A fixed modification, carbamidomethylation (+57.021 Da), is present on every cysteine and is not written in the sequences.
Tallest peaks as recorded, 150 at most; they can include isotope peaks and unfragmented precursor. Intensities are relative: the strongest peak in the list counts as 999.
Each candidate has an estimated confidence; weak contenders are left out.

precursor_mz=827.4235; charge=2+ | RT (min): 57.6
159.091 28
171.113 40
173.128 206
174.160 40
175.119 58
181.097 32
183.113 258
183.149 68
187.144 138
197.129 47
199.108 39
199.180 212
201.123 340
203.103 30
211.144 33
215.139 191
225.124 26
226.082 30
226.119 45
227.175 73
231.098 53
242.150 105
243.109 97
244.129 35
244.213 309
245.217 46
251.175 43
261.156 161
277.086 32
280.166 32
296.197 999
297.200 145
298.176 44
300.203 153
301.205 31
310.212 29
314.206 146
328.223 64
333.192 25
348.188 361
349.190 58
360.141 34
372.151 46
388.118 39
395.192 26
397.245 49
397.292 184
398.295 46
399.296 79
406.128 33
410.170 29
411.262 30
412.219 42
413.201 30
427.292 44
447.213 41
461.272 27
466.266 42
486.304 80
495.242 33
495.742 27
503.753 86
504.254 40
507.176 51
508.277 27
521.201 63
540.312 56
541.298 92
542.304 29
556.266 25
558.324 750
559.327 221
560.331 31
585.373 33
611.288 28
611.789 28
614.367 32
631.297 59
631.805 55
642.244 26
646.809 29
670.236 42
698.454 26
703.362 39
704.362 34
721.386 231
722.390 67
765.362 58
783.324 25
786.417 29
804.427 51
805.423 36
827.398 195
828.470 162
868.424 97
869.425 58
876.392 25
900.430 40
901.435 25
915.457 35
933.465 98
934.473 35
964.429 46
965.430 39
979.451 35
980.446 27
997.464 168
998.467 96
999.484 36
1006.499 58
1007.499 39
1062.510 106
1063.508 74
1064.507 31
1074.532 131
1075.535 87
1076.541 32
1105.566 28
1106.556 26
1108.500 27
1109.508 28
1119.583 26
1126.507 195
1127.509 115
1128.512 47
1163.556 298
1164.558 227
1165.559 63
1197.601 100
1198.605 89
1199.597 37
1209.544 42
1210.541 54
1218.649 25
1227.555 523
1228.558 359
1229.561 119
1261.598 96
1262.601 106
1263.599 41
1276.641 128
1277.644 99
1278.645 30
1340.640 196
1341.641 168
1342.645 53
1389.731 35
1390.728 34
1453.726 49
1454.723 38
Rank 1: VTIITEEM(+15.99)YPISNK - 99%
Mods: oxidation on M8; Calculated mass: 1652.8331 Da; Mass error: -0.4 ppm; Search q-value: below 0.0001; Protein's organism: Entamoeba histolytica; Measured neutral mass: 1652.832 Da; Order taken from the database: V1-T2, N13-K14
Assignments: y2 at 261.156; y3 at 348.188; y4 at 461.272; y5 at 558.324; y6 at 721.386; y7 at 868.424; y8 at 997.464; y9 at 1126.507; y10 at 1227.555; y11 at 1340.640; y12 at 1453.726; b2 at 201.123; b3 at 314.206; b4 at 427.292; b7 at 786.417; b8 at 933.465; y2-NH3 at 244.129; y5-H2O at 540.312; y5-NH3 at 541.298; y7-CH4SO at 804.427; y8-H2O at 979.451; y9-CH4SO at 1062.510; y9-H2O at 1108.500; y10-CH4SO at 1163.556; y10-H2O at 1209.544; y11-CH4SO at 1276.641; y12-CH4SO at 1389.731; b2-H2O at 183.113; b3-H2O at 296.197; b8-H2O at 915.457; a2 at 173.128; a4 at 399.296; internal-PI-CO at 183.149; internal-TI-CO at 187.144; internal-TI-H2O at 197.129; internal-II-CO at 199.180; internal-TE-CO at 203.103; internal-PI at 211.144; internal-TI at 215.139; internal-II at 227.175; internal-TE at 231.098; internal-EM(+15.99) at 277.086; internal-PIS-H2O at 280.166; internal-PIS at 298.176; internal-TII-H2O at 310.212; internal-TII at 328.223; internal-TEE at 360.141; internal-EEM(+15.99)-H2O at 388.118; internal-EEM(+15.99) at 406.128; internal-PISN at 412.219; internal-TEEM(+15.99) at 507.176; b3-H2O M+1 at 297.200; y3 M+1 at 349.190; y5-NH3 M+1 at 542.304; y5 M+1 at 559.327; y5 M+2 at 560.331; y6 M+1 at 722.390; y7 M+1 at 869.425; b8 M+1 at 934.473; y8-H2O M+1 at 980.446; y8 M+1 at 998.467; y9-CH4SO M+1 at 1063.508; y9-CH4SO M+2 at 1064.507; y9-H2O M+1 at 1109.508; y9 M+1 at 1127.509; y9 M+2 at 1128.512; y10-CH4SO M+1 at 1164.558; y10-CH4SO M+2 at 1165.559; y10-H2O M+1 at 1210.541; y10 M+1 at 1228.558; y10 M+2 at 1229.561; y11-CH4SO M+1 at 1277.644; y11-CH4SO M+2 at 1278.645; y11 M+1 at 1341.641; y11 M+2 at 1342.645; y12-CH4SO M+1 at 1390.728; y12 M+1 at 1454.723

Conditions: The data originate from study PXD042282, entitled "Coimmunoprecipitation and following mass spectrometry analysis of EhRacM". The sample was taken from Entamoeba histolytica HM-1:IMSS. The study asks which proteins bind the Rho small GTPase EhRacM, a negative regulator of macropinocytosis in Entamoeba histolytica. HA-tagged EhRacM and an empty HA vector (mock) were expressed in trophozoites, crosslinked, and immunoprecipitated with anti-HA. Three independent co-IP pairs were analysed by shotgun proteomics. The sample: strain: HM-1:IMSS; material: trophozoites; genotype: empty vector (pEhEx-HA mock); treatment: DSP crosslinking; medium: BIS medium; extract: anti-HA co-immunoprecipitation eluate. The protease here was trypsin. Spectra from Orbitrap Fusion Lumos.